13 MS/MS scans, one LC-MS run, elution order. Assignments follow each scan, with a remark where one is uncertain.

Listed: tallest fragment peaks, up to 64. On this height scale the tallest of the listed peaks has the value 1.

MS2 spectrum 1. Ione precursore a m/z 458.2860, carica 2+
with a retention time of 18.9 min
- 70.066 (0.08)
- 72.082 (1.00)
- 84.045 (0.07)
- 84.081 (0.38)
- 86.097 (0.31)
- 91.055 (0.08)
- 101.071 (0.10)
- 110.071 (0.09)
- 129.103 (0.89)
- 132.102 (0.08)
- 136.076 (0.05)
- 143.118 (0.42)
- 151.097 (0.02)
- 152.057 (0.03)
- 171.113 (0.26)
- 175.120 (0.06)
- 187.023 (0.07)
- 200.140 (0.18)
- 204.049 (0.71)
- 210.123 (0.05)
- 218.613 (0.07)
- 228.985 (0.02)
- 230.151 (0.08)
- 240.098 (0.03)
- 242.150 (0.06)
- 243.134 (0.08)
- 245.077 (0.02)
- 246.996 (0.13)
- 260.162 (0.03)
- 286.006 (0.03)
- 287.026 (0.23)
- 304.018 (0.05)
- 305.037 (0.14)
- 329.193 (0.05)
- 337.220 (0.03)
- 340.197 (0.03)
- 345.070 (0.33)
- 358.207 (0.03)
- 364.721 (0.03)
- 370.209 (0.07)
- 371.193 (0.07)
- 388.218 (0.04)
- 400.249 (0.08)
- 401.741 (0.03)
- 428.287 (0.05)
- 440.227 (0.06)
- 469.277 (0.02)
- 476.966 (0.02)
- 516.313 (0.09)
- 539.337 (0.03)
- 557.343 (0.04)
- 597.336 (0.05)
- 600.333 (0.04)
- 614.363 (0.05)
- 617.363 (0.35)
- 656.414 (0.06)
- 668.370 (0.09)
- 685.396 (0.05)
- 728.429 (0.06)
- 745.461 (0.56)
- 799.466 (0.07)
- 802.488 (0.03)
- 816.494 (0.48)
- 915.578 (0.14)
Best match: VAKTKQQI
Confidence in the match: 0.99
Modified residues: none
Fragment ions: imm(V) 72.082, y6 745.461, y7 816.494, a2 143.118, imm(K-NH3) 84.081, y5 617.363, imm(L/I) 86.097, b2 171.113, internal AK 200.140, imm(Q) 101.071, y4 516.313, y2-NH3 243.134, b4 400.249, internal KT 230.151, y1 132.102, imm(Q-NH3) 84.045, y3-NH3 371.193, y7-NH3 799.466, y3-H2O 370.209, b6 656.414, y6-NH3 728.429, y2-H2O 242.150, y3 388.218, y5-NH3 600.333, y6-NH3++ 364.721, internal TKQ 358.207, internal TKQ-H2O 340.197, y2 260.162

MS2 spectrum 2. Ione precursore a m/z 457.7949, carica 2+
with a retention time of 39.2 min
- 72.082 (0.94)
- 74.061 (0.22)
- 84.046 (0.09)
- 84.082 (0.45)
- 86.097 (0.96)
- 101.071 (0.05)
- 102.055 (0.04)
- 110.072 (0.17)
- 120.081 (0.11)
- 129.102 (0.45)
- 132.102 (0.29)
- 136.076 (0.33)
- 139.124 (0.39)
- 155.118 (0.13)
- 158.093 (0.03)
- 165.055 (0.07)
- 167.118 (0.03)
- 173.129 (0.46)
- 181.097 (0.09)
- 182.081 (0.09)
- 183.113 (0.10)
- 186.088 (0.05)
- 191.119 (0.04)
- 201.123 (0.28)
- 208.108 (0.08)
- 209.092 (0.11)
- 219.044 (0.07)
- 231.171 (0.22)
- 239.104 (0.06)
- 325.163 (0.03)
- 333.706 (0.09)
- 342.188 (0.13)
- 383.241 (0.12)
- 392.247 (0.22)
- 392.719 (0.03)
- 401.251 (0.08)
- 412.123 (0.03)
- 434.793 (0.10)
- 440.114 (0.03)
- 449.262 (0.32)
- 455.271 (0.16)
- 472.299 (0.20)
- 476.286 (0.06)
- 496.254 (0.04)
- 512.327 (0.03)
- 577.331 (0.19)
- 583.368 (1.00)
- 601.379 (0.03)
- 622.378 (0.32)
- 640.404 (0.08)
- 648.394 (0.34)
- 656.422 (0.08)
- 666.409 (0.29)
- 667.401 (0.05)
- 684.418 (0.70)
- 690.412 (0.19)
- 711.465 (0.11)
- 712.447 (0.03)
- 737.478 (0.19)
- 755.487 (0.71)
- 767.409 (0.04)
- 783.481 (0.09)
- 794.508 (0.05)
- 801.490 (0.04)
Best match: ANRLKTVL
Confidence in the match: 0.95
Modified residues: none
Fragment ions: b5 583.368, imm(L/I) 86.097, imm(V) 72.082, a7 755.487, b6 684.418, internal TV-CO 173.129, imm(K-NH3) 84.082, b6-H2O 666.409, y1 132.102, internal TV 201.123, y2 231.171, imm(T) 74.061, b7++ 392.247, b4 455.271, b3 342.188, b7-H2O++ 383.241, internal TV-H2O 183.113, b6-H2O++ 333.706, b7 783.481, a6 656.422, b6-NH3 667.401, b2 186.088, b3-NH3 325.163, internal NRLK 512.327, a2 158.093

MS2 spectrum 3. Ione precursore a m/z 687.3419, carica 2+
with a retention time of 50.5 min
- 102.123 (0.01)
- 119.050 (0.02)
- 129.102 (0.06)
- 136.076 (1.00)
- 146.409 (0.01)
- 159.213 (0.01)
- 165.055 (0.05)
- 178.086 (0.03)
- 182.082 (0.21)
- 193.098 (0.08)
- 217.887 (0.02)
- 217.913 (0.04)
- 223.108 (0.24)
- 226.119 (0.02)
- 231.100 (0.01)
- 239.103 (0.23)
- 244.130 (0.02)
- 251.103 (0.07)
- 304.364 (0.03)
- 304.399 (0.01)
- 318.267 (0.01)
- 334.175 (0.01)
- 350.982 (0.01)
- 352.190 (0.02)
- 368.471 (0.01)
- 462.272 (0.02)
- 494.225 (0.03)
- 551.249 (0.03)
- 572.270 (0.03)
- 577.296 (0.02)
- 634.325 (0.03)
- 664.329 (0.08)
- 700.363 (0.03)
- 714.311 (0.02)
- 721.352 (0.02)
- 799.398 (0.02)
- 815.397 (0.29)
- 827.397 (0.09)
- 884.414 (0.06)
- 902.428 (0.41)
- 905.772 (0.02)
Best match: unidentified

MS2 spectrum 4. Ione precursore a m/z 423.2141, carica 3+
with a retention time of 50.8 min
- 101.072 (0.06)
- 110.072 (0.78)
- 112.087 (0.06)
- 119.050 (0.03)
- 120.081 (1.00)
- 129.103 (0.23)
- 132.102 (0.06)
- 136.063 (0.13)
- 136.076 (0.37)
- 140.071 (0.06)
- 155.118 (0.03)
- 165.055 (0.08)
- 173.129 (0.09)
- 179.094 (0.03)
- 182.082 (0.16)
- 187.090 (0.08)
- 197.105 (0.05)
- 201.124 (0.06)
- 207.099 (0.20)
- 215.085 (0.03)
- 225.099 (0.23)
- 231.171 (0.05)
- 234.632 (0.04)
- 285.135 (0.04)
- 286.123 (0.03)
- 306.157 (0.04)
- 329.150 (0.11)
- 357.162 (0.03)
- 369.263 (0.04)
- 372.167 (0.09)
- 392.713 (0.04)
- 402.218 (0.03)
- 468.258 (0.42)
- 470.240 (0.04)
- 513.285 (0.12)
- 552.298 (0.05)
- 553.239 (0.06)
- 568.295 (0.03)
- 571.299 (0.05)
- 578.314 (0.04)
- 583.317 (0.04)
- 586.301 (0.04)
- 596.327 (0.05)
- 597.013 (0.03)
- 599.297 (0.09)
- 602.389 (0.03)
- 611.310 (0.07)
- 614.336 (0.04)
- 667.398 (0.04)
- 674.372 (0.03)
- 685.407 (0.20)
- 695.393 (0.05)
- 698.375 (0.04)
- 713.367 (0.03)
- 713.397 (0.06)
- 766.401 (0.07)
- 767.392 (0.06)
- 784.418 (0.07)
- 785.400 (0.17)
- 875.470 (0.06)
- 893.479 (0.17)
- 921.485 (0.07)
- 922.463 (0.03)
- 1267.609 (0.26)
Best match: QTVRMVSHFY
Confidence in the match: 0.85
Also possible: another sequence or form (confidence 0.15)
Modified residues: none
Fragment ions: imm(F) 120.081, imm(H) 110.072, b4-NH3 468.258, imm(Y) 136.076, internal SH 225.099, b7-NH3 785.400, y1 182.082, y2 329.150, internal SHF 372.167, internal TV-CO 173.129, b5-NH3 599.297, b8-H2O 921.485, b7-H2O 784.418, internal TV 201.124, a1 101.072, y4 553.239, imm(R-NH3) 112.087, internal SH-CO 197.105, b7-H2O++ 392.713, b8++ 470.240, internal HF 285.135, b6-NH3 698.375, b4-NH3++ 234.632, b8-NH3 922.463

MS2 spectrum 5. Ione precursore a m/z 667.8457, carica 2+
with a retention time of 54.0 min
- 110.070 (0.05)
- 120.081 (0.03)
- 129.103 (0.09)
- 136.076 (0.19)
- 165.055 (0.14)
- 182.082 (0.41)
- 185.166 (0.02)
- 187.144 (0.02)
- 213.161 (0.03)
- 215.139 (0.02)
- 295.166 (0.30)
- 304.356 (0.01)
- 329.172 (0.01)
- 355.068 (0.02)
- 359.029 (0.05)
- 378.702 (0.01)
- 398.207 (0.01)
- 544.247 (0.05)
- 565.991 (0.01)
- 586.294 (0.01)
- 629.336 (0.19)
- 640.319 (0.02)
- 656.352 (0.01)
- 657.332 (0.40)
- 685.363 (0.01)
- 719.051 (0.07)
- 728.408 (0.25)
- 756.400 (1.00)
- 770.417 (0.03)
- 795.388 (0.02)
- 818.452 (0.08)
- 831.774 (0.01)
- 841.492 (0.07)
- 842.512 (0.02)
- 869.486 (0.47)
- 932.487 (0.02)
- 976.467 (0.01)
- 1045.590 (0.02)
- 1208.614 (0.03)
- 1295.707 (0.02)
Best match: no reliable match

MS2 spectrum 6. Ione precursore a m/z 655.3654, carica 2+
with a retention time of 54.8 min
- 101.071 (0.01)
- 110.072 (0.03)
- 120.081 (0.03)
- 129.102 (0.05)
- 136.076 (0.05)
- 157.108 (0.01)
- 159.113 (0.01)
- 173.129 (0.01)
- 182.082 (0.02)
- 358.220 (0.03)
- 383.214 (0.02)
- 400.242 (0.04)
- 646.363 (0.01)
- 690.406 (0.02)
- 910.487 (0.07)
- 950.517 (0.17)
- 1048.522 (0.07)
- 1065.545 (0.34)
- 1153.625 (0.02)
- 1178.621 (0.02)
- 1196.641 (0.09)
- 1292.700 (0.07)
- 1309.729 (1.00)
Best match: RSRPPLQDDLL
Confidence in the match: 0.95
Modified residues: none
Fragment ions: p 1309.729, b9 1065.545, b8 950.517, y8 910.487, b9-NH3 1048.522, b3 400.242, b6-NH3 690.406, b10 1178.621, y10 1153.625, b3-NH3 383.214, p-H2O++ 646.363, imm(Q) 101.071

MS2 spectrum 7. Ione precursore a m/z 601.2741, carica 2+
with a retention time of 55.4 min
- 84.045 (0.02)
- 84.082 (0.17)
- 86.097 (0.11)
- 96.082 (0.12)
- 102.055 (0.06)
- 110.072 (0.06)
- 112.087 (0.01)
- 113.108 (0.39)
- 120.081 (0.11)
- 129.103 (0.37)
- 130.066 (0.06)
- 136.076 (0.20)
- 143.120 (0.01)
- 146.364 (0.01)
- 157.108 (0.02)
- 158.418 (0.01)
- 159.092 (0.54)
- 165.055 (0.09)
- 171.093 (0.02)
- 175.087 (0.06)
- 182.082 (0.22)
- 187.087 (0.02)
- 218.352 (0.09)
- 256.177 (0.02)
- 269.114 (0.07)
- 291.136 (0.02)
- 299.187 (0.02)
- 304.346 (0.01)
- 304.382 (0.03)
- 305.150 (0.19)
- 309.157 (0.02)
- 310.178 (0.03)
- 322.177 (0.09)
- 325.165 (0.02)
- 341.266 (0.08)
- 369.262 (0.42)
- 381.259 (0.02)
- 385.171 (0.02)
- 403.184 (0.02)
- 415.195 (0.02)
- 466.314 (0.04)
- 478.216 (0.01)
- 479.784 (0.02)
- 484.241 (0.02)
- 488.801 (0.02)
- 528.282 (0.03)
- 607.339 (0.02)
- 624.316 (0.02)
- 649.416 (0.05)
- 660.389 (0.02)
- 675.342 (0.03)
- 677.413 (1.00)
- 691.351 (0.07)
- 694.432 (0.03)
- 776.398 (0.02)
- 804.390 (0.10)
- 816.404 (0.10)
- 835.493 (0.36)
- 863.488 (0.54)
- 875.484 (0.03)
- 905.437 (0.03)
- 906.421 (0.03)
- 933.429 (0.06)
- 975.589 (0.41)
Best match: REEIFEESY
Confidence in the match: 0.80
Also possible: another sequence or form (confidence 0.20)
Fragment ions: y1 182.082, imm(Y) 136.076, imm(F) 120.081, imm(L/I) 86.097, b6 804.390, y2 269.114, b7 933.429, imm(E) 102.055, b5 675.342, b4 528.282, a7 905.437, imm(E-H2O) 84.045, a6 776.398, b3 415.195, imm(R-NH3) 112.087

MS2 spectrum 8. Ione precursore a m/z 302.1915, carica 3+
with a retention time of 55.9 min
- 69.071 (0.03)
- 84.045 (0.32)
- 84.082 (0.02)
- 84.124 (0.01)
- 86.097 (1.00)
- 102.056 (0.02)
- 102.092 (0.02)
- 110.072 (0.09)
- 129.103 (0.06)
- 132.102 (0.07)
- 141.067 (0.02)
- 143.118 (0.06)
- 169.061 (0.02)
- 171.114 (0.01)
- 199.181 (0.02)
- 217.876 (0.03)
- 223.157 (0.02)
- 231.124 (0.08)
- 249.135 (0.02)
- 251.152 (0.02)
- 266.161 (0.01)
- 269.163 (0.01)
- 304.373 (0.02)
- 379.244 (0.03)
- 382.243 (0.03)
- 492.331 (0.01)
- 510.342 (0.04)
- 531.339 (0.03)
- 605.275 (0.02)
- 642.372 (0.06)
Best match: unidentified

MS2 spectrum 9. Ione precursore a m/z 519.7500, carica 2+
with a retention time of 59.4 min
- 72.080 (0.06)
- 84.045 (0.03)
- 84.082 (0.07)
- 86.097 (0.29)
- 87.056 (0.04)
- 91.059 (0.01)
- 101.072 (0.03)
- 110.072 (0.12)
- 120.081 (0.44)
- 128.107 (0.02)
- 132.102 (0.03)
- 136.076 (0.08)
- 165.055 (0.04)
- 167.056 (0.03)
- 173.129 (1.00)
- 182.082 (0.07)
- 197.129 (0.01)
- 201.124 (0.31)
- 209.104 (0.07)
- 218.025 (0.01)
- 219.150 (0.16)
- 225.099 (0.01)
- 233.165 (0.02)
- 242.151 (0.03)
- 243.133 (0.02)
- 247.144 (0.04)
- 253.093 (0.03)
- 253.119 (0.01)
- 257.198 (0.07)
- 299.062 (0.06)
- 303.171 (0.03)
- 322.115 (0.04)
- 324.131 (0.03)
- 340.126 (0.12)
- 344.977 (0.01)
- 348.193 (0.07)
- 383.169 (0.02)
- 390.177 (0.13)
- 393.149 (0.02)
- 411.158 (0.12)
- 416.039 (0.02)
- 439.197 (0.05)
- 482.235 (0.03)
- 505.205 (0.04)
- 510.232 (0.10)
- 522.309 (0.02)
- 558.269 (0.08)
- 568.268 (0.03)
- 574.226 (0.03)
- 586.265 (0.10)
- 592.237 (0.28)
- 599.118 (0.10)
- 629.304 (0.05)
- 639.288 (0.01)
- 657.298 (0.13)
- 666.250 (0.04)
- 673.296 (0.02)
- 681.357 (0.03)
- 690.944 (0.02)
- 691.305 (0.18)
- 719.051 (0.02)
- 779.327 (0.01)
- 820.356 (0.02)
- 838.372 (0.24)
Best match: SLFHDKEY
Confidence in the match: 0.35
Also possible: another sequence or form (confidence 0.65)
Fragment ions: a2 173.129, imm(F) 120.081, b2 201.124, imm(L/I) 86.097, y6 838.372, y5 691.305, imm(H) 110.072, internal HDKE 510.232, imm(Y) 136.076, b3 348.193, y1 182.082, imm(K-NH3) 84.082, internal HD 253.093, imm(E-H2O) 84.045, b4++ 243.133, y6-H2O 820.356, y5-H2O 673.296, internal HD-CO 225.099

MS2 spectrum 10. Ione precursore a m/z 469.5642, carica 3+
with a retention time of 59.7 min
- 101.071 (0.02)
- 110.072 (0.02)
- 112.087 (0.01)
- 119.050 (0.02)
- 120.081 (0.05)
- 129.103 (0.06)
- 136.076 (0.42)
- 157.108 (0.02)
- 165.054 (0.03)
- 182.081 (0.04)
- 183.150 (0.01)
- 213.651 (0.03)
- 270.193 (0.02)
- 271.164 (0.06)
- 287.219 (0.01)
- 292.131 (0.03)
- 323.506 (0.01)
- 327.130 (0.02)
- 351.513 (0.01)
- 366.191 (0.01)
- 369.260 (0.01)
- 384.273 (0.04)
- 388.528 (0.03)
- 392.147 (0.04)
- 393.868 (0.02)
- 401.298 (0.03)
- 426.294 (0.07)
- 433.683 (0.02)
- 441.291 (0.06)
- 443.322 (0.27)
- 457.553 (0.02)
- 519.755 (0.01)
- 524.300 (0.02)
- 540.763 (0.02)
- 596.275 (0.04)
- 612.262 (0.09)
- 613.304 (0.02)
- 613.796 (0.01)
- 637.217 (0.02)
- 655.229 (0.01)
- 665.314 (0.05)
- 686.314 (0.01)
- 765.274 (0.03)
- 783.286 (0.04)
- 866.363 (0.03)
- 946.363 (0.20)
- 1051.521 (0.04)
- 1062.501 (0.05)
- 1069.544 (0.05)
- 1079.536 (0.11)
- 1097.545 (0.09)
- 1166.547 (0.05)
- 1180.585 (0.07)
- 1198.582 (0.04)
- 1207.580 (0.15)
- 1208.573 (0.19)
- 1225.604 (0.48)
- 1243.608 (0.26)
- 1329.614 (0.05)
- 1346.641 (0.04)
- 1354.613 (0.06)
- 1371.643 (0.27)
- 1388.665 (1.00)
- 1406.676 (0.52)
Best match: not identified

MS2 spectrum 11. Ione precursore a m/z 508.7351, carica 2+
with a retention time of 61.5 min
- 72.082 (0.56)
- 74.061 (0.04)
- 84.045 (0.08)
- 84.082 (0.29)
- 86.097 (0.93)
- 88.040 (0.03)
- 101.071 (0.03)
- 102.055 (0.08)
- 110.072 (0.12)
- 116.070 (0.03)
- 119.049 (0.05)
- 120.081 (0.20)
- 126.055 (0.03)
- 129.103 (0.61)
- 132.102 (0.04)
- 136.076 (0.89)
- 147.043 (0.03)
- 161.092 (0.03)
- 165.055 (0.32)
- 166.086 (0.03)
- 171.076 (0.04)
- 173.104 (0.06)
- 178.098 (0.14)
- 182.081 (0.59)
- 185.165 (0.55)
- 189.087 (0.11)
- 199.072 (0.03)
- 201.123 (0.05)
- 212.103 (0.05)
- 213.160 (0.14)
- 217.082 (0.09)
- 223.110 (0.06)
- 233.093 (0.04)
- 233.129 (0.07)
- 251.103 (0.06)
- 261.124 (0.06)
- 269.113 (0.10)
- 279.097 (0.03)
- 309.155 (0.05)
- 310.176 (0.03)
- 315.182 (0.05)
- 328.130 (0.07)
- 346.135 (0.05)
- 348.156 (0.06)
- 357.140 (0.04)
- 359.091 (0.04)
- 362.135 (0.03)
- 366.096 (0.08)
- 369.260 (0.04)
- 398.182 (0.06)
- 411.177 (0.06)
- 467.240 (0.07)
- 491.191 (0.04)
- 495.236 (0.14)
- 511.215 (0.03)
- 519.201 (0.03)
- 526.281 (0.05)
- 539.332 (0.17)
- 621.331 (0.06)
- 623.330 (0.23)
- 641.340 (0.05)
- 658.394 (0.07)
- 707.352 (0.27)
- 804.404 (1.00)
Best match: SEGTLPYSY
Confidence in the match: 0.50
Also possible: another sequence or form (confidence 0.50)
Fragment ions: imm(L/I) 86.097, imm(Y) 136.076, y1 182.081, a2 189.087, y2 269.113, b2 217.082, imm(E) 102.055, imm(E-H2O) 84.045, y2-H2O 251.103, internal PYS 348.156, imm(T) 74.061, b4-H2O 357.140, y4-H2O 511.215, b2-H2O 199.072

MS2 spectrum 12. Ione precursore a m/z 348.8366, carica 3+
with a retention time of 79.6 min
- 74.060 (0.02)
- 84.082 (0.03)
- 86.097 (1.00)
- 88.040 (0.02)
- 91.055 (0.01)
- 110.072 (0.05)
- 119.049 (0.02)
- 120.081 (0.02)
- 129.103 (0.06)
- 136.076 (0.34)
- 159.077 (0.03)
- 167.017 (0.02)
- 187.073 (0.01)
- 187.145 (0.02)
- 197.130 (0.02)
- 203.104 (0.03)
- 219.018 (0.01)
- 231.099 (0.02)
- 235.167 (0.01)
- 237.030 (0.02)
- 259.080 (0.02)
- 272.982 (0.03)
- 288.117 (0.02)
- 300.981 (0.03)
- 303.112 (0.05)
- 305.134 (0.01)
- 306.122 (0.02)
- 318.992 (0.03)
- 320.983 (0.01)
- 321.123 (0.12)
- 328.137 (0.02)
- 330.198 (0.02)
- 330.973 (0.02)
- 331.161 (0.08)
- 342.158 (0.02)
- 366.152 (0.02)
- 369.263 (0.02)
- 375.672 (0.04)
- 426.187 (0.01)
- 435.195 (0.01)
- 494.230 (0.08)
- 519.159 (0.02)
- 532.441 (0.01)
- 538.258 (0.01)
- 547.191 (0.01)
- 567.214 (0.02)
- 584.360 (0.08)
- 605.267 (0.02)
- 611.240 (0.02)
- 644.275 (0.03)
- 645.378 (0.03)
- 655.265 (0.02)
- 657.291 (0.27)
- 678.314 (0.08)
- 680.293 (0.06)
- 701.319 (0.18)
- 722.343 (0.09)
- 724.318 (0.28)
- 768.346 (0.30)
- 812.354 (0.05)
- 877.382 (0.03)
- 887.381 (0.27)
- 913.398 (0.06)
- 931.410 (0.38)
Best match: no confident match

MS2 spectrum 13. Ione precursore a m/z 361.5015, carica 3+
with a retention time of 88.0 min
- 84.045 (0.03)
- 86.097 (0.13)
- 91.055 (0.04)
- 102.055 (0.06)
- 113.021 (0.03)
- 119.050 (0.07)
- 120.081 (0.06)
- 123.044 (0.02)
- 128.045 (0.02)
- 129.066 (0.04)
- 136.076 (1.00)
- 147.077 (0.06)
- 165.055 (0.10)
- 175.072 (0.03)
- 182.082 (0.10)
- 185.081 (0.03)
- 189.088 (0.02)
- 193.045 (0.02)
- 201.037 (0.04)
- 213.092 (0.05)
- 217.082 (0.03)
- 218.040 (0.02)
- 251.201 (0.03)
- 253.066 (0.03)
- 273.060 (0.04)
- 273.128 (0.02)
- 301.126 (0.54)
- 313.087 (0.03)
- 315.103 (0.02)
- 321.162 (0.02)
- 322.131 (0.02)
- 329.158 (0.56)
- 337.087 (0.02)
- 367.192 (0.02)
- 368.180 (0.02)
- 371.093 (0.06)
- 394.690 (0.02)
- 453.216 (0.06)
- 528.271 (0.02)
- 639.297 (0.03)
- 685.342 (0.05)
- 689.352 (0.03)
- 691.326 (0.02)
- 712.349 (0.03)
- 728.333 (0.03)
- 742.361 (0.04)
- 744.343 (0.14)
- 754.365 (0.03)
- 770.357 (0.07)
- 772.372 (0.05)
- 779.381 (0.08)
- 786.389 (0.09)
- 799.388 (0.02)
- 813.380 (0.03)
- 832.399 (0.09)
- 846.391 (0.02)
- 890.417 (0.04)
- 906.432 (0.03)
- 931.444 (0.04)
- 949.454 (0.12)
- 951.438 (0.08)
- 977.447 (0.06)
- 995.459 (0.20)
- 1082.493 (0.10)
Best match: not identified

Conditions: Organism: Homo sapiens. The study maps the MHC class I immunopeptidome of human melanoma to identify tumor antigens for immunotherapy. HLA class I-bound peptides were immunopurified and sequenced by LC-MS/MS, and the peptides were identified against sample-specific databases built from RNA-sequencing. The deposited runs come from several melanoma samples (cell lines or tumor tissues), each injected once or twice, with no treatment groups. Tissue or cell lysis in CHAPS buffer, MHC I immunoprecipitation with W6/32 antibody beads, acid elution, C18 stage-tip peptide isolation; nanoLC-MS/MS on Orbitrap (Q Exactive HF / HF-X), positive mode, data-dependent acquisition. Sample details: extract: MHC class I immunoprecipitated peptides. Digestion enzyme: none used.